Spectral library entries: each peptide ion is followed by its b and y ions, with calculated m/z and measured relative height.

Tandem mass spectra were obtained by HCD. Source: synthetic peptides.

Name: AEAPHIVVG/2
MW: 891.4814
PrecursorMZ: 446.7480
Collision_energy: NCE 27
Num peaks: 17
175.108 430 y2
201.087 759 b2
253.622 10 b5^2
272.124 90 b3
274.176 10 y3
310.164 260 b6^2
346.708 10 y7^2
359.698 240 b7^2
409.232 40 b8^2
506.236 160 b5
524.319 130 y5
619.320 360 b6
621.372 190 y6
692.409 390 y7
718.388 999 b7
817.457 90 b8
821.452 60 y8

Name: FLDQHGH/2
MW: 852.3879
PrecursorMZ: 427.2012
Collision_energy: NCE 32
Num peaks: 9
156.077 360 y1
213.098 609 y2
261.160 170 b2
297.125 110 y5^2
350.157 619 y3
353.667 170 y6^2
478.216 170 y4
593.243 999 y5
706.327 400 y6

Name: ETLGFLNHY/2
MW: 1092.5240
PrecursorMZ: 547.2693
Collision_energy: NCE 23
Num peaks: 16
182.081 30 y1
231.098 220 b2
319.140 110 y2
344.182 40 b3
347.171 30 y5^2
375.682 30 y6^2
401.203 30 b4
432.224 410 y7^2
433.183 350 y3
482.748 50 y8^2
546.267 999 y4
548.271 30 b5
693.336 350 y5
750.357 989 y6
863.441 390 y7
964.489 20 y8

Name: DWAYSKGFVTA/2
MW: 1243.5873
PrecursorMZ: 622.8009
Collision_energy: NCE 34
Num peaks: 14
191.103 628 y2
290.171 29 y3
302.114 999 b2
373.151 371 b3
536.214 43 b4
565.287 14 y10^2
622.356 143 y6
623.246 14 b5
709.388 200 y7
808.362 71 b7
872.451 228 y8
943.488 285 y9
955.431 143 b8
1054.499 43 b9

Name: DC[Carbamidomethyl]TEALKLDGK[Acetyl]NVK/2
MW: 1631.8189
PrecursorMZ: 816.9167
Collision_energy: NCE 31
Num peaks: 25
147.113 410 y1
246.181 230 y2
276.065 500 b2
360.224 230 y3
377.113 210 b3
472.282 40 y8^2
506.155 250 b4
530.330 60 y4
564.343 140 y10^2
577.192 410 b5
587.351 629 y5
628.864 110 y11^2
679.388 270 y12^2
690.276 200 b6
702.378 480 y6
759.403 400 y13^2
815.462 999 y7
931.455 190 b8
943.557 959 y8
1046.482 260 b9
1056.641 619 y9
1127.678 519 y10
1256.721 260 y11
1273.609 110 b11
1357.769 160 y12

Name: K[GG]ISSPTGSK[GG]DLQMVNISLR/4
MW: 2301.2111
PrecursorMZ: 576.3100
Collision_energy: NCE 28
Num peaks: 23
175.119 60 y1
288.203 40 y2
301.685 30 y5^2
351.219 20 y6^2
356.229 90 b2
364.701 20 b6^2
375.235 280 y3
443.261 60 b3
448.237 40 b11^3
488.319 190 y4
530.293 170 b4
602.362 999 y5
615.310 90 b10^2
671.852 130 b11^2
672.346 80 b17^3
701.430 270 y6
728.394 80 b6
735.881 400 b12^2
785.415 40 b7
787.920 70 y13^2
801.401 240 b13^2
832.471 220 y7
872.447 30 b8

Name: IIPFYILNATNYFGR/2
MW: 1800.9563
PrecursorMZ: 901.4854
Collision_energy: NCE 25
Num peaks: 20
227.175 50 b2
232.140 40 y2
379.209 30 y3
542.272 30 y4
634.360 120 b5
656.315 40 y5
666.341 20 y11^2
747.444 60 b6
757.363 90 y6
788.401 999 y13^2
828.400 80 y7
844.943 30 y14^2
860.528 20 b7
942.443 200 y8
1045.608 10 b9
1055.527 190 y9
1168.611 100 y10
1331.674 90 y11
1478.743 20 y12
1575.795 140 y13

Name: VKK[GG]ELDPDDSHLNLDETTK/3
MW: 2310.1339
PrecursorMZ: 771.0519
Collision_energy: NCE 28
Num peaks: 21
147.113 150 y1
228.171 80 b2
470.309 110 b3
478.251 120 y4
535.777 140 y9^2
579.293 160 y10^2
636.807 110 y11^2
689.833 110 b11^2
712.435 80 b5
742.847 999 y13^2
746.376 120 b12^2
800.360 120 y14^2
820.405 310 y7
827.462 500 b6
856.902 90 y15^2
917.453 180 b15^2
921.424 210 y16^2
933.489 310 y8
981.974 80 b16^2
1042.493 330 y17^2
1154.569 130 b9

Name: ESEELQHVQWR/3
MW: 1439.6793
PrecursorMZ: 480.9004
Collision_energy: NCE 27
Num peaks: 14
175.119 74 y1
217.082 92 b2
346.124 19 b3
361.198 148 y2
363.196 555 y5^2
427.225 314 y6^2
483.767 999 y7^2
489.257 370 y3
548.288 759 y8^2
588.325 314 y4
612.810 481 y9^2
656.326 259 y10^2
725.384 407 y5
853.443 55 y6

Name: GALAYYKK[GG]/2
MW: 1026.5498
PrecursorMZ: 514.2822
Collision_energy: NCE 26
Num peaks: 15
129.066 50 b2
242.150 549 b3
261.156 100 y1
313.187 210 b4
358.192 40 y4^2
389.251 170 y2
393.711 30 y5^2
450.253 140 y6^2
476.250 40 b5
485.771 60 y7^2
552.314 430 y3
639.314 10 b6
715.377 999 y4
786.414 899 y5
899.499 110 y6

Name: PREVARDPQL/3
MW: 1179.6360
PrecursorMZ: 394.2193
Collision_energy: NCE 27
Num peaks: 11
132.102 240 y1
192.106 20 b3^2
241.640 20 b4^2
254.161 40 b2
355.209 80 b6^2
357.213 20 y3
383.204 50 b3
412.722 999 b7^2
461.249 619 b8^2
482.272 40 b4
525.278 939 b9^2

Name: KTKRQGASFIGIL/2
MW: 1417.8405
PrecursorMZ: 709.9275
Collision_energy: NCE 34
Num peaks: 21
132.102 50 y1
230.150 30 b2
245.186 100 y2
302.207 20 y3
385.735 10 b7^2
429.251 60 b8^2
502.785 480 b9^2
559.327 400 b10^2
587.838 999 b11^2
642.405 20 b5
644.380 410 b12^2
699.426 20 b6
770.463 60 b7
857.495 40 b8
1004.564 200 b9
1061.610 50 y10
1117.648 80 b10
1174.669 360 b11
1189.705 30 y11
1287.753 20 b12
1290.753 40 y12

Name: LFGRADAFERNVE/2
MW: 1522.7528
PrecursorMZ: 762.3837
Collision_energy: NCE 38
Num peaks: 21
148.060 272 y1
247.129 91 y2
261.160 227 b2
318.181 45 b3
474.282 272 b4
504.251 45 b9^2
517.273 318 y4
582.301 500 b10^2
603.797 91 y10^2
632.307 136 y11^2
639.323 500 b11^2
646.315 91 y5
660.346 954 b6
688.857 91 b12^2
705.842 136 y12^2
731.383 272 b7
793.384 182 y6
864.421 999 y7
878.452 318 b8
1007.495 363 b9
1050.485 500 y9